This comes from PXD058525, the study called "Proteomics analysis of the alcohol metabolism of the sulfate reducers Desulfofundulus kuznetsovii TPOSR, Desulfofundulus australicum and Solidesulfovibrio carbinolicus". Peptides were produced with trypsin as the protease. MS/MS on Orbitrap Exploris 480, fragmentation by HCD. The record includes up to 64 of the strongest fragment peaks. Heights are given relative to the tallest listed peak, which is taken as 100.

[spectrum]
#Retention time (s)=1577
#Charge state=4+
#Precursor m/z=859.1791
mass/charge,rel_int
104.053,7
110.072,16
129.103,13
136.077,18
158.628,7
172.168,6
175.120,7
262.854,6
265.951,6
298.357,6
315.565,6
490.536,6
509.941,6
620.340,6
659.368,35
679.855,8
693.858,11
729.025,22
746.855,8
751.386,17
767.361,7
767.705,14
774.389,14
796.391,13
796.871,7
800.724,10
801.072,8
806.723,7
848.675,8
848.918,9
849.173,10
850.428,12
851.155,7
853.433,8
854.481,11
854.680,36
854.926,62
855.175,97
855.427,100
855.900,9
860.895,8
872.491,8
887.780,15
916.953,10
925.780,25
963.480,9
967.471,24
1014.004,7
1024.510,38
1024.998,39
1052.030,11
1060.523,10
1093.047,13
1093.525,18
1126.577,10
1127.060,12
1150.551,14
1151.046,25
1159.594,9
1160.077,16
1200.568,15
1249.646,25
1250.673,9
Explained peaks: imm(M) (104.053) | imm(H) (110.072) | imm(Y) (136.077) | y1 (175.120) | y5 (659.368) | b12++ (693.858) | y18+++ (729.025) | y19+++ (767.361) | y6 (774.389) | y13++ (796.391) | b8-H2O (854.481) | parent-H2O++++ (854.680) | parent-NH3++++ (854.926) | parent-NH3++++ M+1 (855.175) | parent-NH3++++ M+2 (855.427) | b8 (872.491) | y15++ (916.953) | b24+++ (925.780) | y16++ (967.471) | y17++ (1024.510) | y18++ (1093.047) | y19++ (1150.551) | y19++ M+1 (1151.046) | b11 (1249.646)
Candidate: VRTELSVSYVDHNTLQMGFRNPDDHAYLR, probability 90%
Monoisotopic mass: 3432.6633 Da
Precursor error: +7.0 ppm
Intensity explained: 62%
Cleavages seen: 10 of 28
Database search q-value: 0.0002
Source protein: Aconitate hydratase A (C3Y92_03145, A0A4P6HY93)
Position in protein: 54-82
Residues whose order the peaks leave open: V1-S8, Y9-V10, L15-Q16, M17-D23, H25-L28